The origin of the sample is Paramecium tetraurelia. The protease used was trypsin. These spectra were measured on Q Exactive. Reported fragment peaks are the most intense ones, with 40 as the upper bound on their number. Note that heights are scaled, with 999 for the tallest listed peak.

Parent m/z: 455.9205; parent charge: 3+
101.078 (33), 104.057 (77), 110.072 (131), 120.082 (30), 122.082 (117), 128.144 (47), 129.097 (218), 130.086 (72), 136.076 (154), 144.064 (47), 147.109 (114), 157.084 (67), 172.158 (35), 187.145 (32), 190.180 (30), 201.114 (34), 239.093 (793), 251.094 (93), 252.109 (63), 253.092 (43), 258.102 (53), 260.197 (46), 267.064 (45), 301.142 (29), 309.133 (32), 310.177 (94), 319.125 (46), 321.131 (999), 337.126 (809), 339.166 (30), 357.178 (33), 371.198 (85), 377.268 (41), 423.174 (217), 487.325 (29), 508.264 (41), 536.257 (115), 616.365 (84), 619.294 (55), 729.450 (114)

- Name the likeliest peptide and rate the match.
  HNGNLTLEQVIK [99%]

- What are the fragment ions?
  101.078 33 ?
104.057 77 ?
110.072 131 immonium H
120.082 30 ?
122.082 117 ?
128.144 47 ?
129.097 218 ?
130.086 72 y1-17
136.076 154 ?
144.064 47 ?
147.109 114 ?
157.084 67 ?
172.158 35 ?
187.145 32 ?
190.180 30 ?
201.114 34 ?
239.093 793 ?
251.094 93 ?
252.109 63 b2
253.092 43 ?
258.102 53 ?
260.197 46 y2
267.064 45 ?
301.142 29 ?
309.133 32 b3
310.177 94 ?
319.125 46 ?
321.131 999 ?
337.126 809 ?
339.166 30 ?
357.178 33 ?
371.198 85 ?
377.268 41 ?
423.174 217 b4
487.325 29 y4
508.264 41 a5
536.257 115 b5
616.365 84 y5
619.294 55 b6-18
729.450 114 y6

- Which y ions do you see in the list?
  y2, y4, y5 and y6.